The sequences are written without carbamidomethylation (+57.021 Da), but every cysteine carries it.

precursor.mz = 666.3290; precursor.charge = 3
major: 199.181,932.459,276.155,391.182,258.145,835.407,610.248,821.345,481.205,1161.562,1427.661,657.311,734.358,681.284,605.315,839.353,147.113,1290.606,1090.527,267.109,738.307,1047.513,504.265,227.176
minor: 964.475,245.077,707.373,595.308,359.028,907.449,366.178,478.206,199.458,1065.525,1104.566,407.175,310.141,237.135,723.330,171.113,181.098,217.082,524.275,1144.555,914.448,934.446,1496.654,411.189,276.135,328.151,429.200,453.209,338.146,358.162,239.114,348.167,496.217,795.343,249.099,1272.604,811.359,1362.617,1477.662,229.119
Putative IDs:
#1 LIDEVHEAGTPTETLN[Deamidated]EK	99%
Modified residues: deamidation on N16; Bond coverage: 14 of 17; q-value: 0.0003; Measured neutral mass: 1995.965 Da
Fragment ions: 147.113 y1, 199.181 a2, 217.082 internal DE-CO, 227.176 b2, 229.119 internal ID, 237.135 internal VH, 239.114 internal HE-CO, 245.077 internal DE, 249.099 internal HE-H2O, 258.145 y2-H2O, 267.109 internal HE, 276.155 y2, 310.141 internal PTE-H2O, 328.151 internal PTE, 338.146 internal HEA, 348.167 internal EVH-H2O, 358.162 internal IDE, 366.178 internal EVH, 391.182 y3, 429.200 internal TPTE, 481.205 internal DEVH, 504.265 y4, 605.315 y5, 657.311 internal PTETLN[Deamidated], 707.373 b6, 734.358 y6, 835.407 y7, 907.449 b8, 914.448 y8-H2O, 932.459 y8, 964.475 b9, 1047.513 b10-H2O, 1065.525 b10, 1090.527 y10, 1144.555 b11-H2O, 1161.562 y11, 1272.604 y12-H2O, 1290.606 y12, 1427.661 y13

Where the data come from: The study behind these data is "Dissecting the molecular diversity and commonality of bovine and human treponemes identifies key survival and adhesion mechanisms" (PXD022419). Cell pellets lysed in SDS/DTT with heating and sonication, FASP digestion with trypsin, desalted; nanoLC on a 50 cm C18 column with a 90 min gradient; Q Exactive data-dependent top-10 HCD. Sample conditions: organism: Treponema phagedenis; material: cell pellet. Proteins were proteolysed with trypsin. Instrument | Q Exactive.